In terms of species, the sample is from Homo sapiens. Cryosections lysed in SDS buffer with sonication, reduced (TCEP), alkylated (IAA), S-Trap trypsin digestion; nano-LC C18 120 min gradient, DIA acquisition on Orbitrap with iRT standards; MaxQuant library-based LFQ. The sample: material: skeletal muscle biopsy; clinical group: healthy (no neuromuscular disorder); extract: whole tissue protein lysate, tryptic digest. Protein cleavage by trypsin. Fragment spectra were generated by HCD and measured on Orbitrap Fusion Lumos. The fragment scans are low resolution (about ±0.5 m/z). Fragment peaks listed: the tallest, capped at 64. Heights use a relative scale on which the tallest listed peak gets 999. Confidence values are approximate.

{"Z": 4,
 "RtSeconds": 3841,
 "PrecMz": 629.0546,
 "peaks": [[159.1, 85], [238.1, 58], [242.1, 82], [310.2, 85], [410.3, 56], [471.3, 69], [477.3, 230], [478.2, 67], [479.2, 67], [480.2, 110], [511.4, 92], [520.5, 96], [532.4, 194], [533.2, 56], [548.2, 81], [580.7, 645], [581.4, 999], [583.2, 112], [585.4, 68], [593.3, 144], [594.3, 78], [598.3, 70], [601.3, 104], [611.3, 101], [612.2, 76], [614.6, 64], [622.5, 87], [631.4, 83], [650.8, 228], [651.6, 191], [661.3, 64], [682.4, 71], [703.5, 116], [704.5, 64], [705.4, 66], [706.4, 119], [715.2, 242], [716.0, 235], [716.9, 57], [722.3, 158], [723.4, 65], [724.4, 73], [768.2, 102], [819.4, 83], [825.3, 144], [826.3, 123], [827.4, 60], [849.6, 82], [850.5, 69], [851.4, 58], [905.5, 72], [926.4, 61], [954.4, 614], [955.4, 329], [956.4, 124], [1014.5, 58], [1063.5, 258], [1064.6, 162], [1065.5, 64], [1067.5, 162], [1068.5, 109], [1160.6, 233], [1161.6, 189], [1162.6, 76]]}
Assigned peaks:
| m/z | ion |
|---|---|
| 310.2 | y2 |
| 583.2 | y4 |
| 682.4 | y5 |
| 819.4 | y6 |
| 410.3 | y6++ |
| 1063.5 | y8 |
| 532.4 | y8++ |
| 1160.6 | y9 |
| 580.7 | y9++ |
| 631.4 | y10++ |
| 480.2 | b5 |
| 593.3 | b6 |
| 722.3 | b7 |
| 825.3 | b8 |
| 954.4 | b9 |
| 1067.5 | b10 |
| 598.3 | b11++ |
| 650.8 | y11-H2O++ |
| 926.4 | a9 |
| 159.1 | imm. W |
| 723.4 | b7 M+1 |
| 955.4 | b9 M+1 |
| 1064.6 | y8 M+1 |
| 1068.5 | b10 M+1 |
| 1161.6 | y9 M+1 |
Proposed sequence: GADVHLECELQGTPPFHVSWYK - high
Molecular formula: C115H165N29O33S | Calculated monoisotopic mass: 2512.1845 Da | Intensity explained: 49% | Cleavages seen: 14 of 21 | Source protein: Titin (TTN, Q8WZ42) | Location: 8340-8361 | Organism: Homo sapiens | Measured neutral mass: 2512.189 Da | Order not shown by the fragments: G1-H5, P15-F16, S19-W20, Y21-K22